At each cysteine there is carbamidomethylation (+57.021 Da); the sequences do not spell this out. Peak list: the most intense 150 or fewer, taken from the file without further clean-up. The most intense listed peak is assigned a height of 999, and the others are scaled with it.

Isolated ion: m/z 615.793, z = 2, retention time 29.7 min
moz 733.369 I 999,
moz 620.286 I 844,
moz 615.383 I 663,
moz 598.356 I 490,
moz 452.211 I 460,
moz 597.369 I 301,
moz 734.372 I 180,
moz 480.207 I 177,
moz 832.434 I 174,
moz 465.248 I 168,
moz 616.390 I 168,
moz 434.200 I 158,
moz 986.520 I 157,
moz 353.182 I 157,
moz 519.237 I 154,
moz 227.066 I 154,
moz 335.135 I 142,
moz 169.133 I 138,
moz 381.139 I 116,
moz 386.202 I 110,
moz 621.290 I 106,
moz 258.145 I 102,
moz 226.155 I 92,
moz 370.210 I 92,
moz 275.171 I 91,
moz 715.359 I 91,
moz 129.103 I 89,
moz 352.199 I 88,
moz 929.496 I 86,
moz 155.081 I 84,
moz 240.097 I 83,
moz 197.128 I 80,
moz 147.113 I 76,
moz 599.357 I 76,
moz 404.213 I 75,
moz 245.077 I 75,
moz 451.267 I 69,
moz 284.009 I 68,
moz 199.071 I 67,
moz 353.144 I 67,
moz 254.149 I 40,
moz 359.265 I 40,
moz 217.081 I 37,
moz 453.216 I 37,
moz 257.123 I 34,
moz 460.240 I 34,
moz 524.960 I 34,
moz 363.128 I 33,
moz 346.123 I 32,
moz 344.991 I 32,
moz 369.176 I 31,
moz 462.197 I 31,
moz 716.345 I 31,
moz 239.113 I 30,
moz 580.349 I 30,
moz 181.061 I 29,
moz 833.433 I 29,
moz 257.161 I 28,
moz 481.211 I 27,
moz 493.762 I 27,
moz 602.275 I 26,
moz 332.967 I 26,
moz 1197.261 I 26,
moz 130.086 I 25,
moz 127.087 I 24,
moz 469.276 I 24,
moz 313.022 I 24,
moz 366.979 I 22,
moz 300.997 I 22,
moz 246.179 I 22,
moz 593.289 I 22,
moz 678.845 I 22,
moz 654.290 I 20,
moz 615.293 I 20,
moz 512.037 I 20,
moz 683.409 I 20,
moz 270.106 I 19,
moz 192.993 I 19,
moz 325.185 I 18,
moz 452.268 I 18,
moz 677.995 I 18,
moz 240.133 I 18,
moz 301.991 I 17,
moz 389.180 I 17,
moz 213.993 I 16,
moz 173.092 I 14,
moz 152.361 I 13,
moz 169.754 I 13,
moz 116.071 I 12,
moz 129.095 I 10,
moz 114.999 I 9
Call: EDGPVLTDEQK [99%]
PTMs: none
Theoretical neutral mass: 1229.5776 Da
Share of listed intensity explained: 54%
Backbone bonds with an ion: 9 of 10
Source protein: ADP-ribosylation factor-like protein 6-interacting protein 4 (ARL6IP4, Q66PJ3)
Taxon: Homo sapiens
Residues the ladder does not order: E1-D2
Peaks accounted for: 127.09 internal GP-CO, 129.10 y1-H2O, 130.09 y1-NH3, 147.11 y1, 155.08 internal GP, 169.13 internal PV-CO, 197.13 internal PV, 217.08 a2, 227.07 b2-H2O, 245.08 b2, 254.15 internal GPV, 257.16 y2-H2O, 258.15 y2-NH3, 270.11 internal DGP, 275.17 y2, 346.12 internal TDE, 369.18 internal DGPV, 381.14 b4-H2O, 386.20 y3-H2O, 404.21 y3, 465.25 y8 2+, 480.21 b5-H2O, 481.21 b5-H2O isotope, 493.76 y9 2+, 519.24 y4, 593.29 b6-H2O, 602.28 y5-H2O, 620.29 y5, 621.29 y5 isotope, 715.36 y6-H2O, 716.35 y6-NH3, 733.37 y6, 734.37 y6 isotope, 832.43 y7, 833.43 y7 isotope, 929.50 y8, 986.52 y9

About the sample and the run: organism=Homo sapiens. Spectra were acquired by HCD fragmentation.